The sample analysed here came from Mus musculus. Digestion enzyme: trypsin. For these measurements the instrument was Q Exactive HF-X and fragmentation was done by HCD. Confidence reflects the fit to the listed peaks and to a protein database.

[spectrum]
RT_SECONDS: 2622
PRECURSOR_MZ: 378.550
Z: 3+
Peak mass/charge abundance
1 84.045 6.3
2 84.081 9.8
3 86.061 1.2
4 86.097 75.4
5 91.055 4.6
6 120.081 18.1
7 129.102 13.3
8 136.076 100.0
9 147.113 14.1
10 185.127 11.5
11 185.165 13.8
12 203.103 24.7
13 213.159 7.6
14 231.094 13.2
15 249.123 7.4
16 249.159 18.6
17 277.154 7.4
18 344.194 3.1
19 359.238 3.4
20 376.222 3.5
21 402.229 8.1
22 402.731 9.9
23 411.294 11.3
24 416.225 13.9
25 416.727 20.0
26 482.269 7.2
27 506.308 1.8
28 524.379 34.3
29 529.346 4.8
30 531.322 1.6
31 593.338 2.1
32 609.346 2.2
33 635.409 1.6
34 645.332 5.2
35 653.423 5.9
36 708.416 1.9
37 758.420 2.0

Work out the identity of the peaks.
147.113 is y1 | 482.269 is y4 | 645.332 is y5 | 758.420 is y6 | 213.159 is b2 | 376.222 is b3 | 129.102 is y1-H2O | 185.165 is a2 | 249.159 is internal LY-CO | 277.154 is internal LY | 84.081 is Imm-K-NH3 | 86.097 is Imm-L/I | 136.076 is Imm-Y

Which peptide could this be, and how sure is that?
* VLYLYPTHK | confident, 99%

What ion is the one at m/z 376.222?
The ion b3 gives the peak at m/z 376.222; it corresponds to the first 3 residues (VLY), charge 1+.